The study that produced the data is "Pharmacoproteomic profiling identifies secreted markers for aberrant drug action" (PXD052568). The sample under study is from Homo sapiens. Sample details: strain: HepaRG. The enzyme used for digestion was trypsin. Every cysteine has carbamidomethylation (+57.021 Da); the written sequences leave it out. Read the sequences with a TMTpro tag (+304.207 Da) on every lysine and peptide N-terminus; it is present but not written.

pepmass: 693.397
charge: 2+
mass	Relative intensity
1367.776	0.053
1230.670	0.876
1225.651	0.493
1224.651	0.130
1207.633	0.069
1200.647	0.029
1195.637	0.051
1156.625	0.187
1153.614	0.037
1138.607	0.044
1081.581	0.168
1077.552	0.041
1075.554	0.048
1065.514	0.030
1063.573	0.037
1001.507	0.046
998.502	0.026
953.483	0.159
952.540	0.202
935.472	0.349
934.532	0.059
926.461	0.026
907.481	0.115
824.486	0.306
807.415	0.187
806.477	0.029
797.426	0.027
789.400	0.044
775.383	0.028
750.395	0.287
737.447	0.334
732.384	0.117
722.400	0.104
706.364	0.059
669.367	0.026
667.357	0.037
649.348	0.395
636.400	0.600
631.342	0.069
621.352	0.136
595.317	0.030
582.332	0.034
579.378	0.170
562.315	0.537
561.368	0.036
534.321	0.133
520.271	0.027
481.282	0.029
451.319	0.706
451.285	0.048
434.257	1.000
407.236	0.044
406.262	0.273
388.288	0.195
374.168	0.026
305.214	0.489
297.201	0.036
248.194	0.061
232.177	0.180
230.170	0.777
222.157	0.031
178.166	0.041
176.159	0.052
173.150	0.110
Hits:
- EQSTGQK, probability 99%
Molecular formula: C46[13C]14H102N12[15N]4O20 | From protein: Hypoxia up-regulated protein 1 (HYOU1, Q9Y4L1) | Residues: 985-991 | Observed mass: 1384.779 Da | Residues whose order the peaks leave open: none
Peak identities: y1 451.319, y2 579.378, y3 636.400, y4 737.447, y5 824.486, y6 952.540, b1 434.257, b2 562.315, b3 649.348, b4 750.395, b5 807.415, b6 935.472, y2-H2O 561.368, y5-H2O 806.477, y6-H2O 934.532, b3-H2O 631.342, b4-H2O 732.384, b5-H2O 789.400, a1 406.262, a2 534.321, a3 621.352, a4 722.400, a6 907.481, int. QSTG 374.168, tag ion 305.214